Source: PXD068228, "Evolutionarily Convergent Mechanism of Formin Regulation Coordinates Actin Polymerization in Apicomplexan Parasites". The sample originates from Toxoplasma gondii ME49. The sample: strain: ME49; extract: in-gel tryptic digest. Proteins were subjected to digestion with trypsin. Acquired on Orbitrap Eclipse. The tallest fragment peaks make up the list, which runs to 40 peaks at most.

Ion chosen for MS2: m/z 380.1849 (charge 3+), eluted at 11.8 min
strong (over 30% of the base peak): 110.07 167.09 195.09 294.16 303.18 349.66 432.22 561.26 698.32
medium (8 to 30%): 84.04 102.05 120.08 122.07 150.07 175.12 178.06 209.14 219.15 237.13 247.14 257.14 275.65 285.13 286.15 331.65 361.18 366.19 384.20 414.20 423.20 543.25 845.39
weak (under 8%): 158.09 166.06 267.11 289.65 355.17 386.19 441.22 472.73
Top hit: GHVFHEEQR (confidence 99%)
Mods: none
Elemental formula: C49H71N17O15
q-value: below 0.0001
Neutral mass: 1137.533 Da
Residues whose order the peaks leave open: none
Assignments:
- 110.07: imm. H
- 561.26: y_4
- 195.09: b_2
- 349.66: y_5^2
- 303.18: y_2
- 167.09: a_2
- 698.32: y_5
- 432.22: y_3
- 294.16: b_3
- 120.08: imm. F
- 175.12: y_1
- 423.20: y_6^2
- 543.25: y_4-H2O
- 285.13: int. FH
- 384.20: int. HVF
- 361.18: y_8^3
- 286.15: y_2-NH3
- 257.14: int. FH-CO
- 102.05: imm. E
- 845.39: y_6
- 209.14: int. HV-CO
- 237.13: int. HV
- 84.04: imm. E-H2O
- 267.11: int. HE
- 441.22: b_4
- 289.65: b_5^2
- 472.73: y_7^2
- 158.09: y_1-NH3